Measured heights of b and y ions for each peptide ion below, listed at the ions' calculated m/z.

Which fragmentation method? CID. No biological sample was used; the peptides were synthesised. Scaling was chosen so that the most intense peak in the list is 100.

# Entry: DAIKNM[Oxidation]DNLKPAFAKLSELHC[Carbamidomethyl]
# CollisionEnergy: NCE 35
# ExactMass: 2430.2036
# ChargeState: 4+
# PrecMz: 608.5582
179.048; 10 "y1",
187.071; 6 "b2",
215.099; 1 "y3++",
296.153; 1 "y7+++",
300.155; 8 "b3",
316.107; 20 "y2",
323.137; 1 "y5++",
345.168; 2 "b6++",
379.679; 10 "y6++",
387.197; 7 "b10+++",
392.534; 1 "y10+++",
402.681; 2 "b7++",
419.548; 2 "b11+++",
424.885; 7 "y11+++",
428.250; 5 "b4",
429.191; 27 "y3",
443.227; 1 "b12+++",
443.726; 5 "y7++",
459.703; 3 "b8++",
467.583; 9 "y12+++",
479.245; 7 "y8++",
492.250; 3 "b13+++",
505.278; 5 "y13+++",
516.245; 16 "b9++",
542.293; 6 "b5",
552.779; 10 "y9++",
558.234; 20 "y4",
558.628; 20 "b15+++",
580.292; 92 "b10++",
581.635; 17 "y15+++",
588.298; 22 "y10++",
596.322; 22 "b16+++",
625.333; 10 "b17+++",
628.819; 13 "b11++",
630.646; 5 "y16+++",
636.824; 100 "y11++",
645.266; 85 "y5",
664.337; 8 "b12++",
668.661; 67 "y17+++",
689.329; 5 "b6",
700.871; 26 "y12++",
706.042; 12 "b19+++",
737.872; 18 "b13++",
749.054; 26 "y19+++",
757.413; 6 "y13++",
758.350; 89 "y6",
773.390; 51 "b14++",
804.356; 20 "b7",
814.435; 7 "y14++",
837.438; 42 "b15++",
871.948; 3 "y15++",
886.445; 9 "y7",
893.980; 3 "b16++",
918.399; 8 "b8",
937.496; 1 "b17++",
945.466; 3 "y16++",
957.482; 8 "y8",
1002.017; 1 "b18++",
1002.487; 5 "y17++",
1031.483; 19 "b9",
1066.535; 3 "y18++",
1104.551; 2 "y9",
1158.596; 1 "y20++",
1159.578; 5 "b10",
1175.588; 2 "y10",
1256.630; 1 "b11",
1272.641; 2 "y11",
1327.667; 1 "b12",
1400.735; 1 "y12",
1474.736; 1 "b13",
1545.773; 1 "b14"

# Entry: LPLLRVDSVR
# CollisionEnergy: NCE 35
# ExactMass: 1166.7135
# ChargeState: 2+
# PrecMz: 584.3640
175.119; 12 "y1",
211.144; 5 "b2",
274.187; 2 "y2",
297.210; 1 "b5++",
324.228; 4 "b3",
361.219; 83 "y3",
366.212; 1 "y6++",
404.258; 1 "b7++",
422.754; 3 "y7++",
437.312; 1 "b4",
447.774; 1 "b8++",
476.246; 4 "y4",
479.296; 4 "y8++",
527.822; 10 "y9++",
575.315; 79 "y5",
593.413; 4 "b5",
692.482; 2 "b6",
731.416; 1 "y6",
807.509; 100 "b7",
844.500; 1 "y7",
894.541; 6 "b8",
957.584; 1 "y8",
993.609; 19 "b9",
1054.637; 1 "y9"

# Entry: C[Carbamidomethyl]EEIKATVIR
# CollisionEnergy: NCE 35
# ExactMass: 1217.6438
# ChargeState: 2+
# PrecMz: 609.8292
175.119; 5 "y1",
280.182; 3 "y5++",
288.203; 9 "y2",
290.081; 30 "b2",
344.229; 4 "y6++",
366.173; 5 "b6++",
387.271; 9 "y3",
416.697; 5 "b7++",
419.123; 84 "b3",
465.293; 12 "y8++",
466.231; 3 "b8++",
488.319; 39 "y4",
529.814; 21 "y9++",
532.207; 43 "b4",
559.356; 97 "y5",
660.302; 9 "b5",
687.451; 100 "y6",
731.339; 13 "b6",
800.535; 58 "y7",
832.387; 5 "b7",
929.578; 38 "y8",
931.455; 2 "b8",
1044.539; 11 "b9"

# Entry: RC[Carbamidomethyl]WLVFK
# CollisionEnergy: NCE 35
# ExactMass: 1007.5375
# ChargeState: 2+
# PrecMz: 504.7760
147.113; 3 "y1",
294.181; 37 "y2",
308.655; 1 "b4++",
317.139; 1 "b2",
358.189; 1 "b5++",
393.250; 7 "y3",
426.725; 1 "y6++",
431.723; 1 "b6++",
616.302; 19 "b4",
692.413; 1 "y5",
715.371; 100 "b5",
852.444; 2 "y6",
862.439; 42 "b6"

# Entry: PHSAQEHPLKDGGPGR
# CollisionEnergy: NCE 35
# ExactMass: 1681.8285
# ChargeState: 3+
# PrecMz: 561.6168
165.100; 1 "y3++",
175.119; 1 "y1",
197.098; 1 "b4++",
222.122; 1 "y5++",
232.140; 1 "y2",
235.119; 24 "b2",
261.127; 1 "b5++",
279.635; 1 "y6++",
322.151; 1 "b3",
329.193; 1 "y3",
343.683; 2 "y7++",
386.215; 2 "y4",
393.188; 1 "b4",
394.178; 2 "b7++",
400.225; 1 "y8++",
443.236; 22 "y5",
448.751; 26 "y9++",
517.281; 21 "y10++",
521.247; 4 "b5",
558.263; 1 "y6",
620.807; 10 "b11++",
649.318; 1 "b12++",
650.289; 8 "b6",
677.829; 3 "b13++",
686.358; 8 "y7",
724.866; 100 "y14++",
726.355; 21 "b14++",
754.866; 2 "b15++",
787.348; 10 "b7",
793.395; 8 "y15++",
799.442; 5 "y8",
884.401; 1 "b8",
896.495; 6 "y9",
997.485; 1 "b9",
1033.554; 1 "y10",
1125.580; 1 "b10",
1162.596; 1 "y11"

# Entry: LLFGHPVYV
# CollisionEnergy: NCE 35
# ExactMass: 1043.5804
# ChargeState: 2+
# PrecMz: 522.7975
227.175; 27 "b2",
281.150; 21 "y2",
333.192; 1 "b6++",
374.244; 4 "b3",
380.218; 1 "y3",
382.726; 1 "b7++",
409.713; 9 "y7++",
431.265; 1 "b4",
464.258; 37 "b8++",
466.255; 3 "y8++",
477.271; 11 "y4",
568.324; 10 "b5",
614.330; 2 "y5",
665.377; 1 "b6",
671.351; 13 "y6",
764.445; 32 "b7",
818.420; 100 "y7",
927.509; 26 "b8",
931.504; 3 "y8"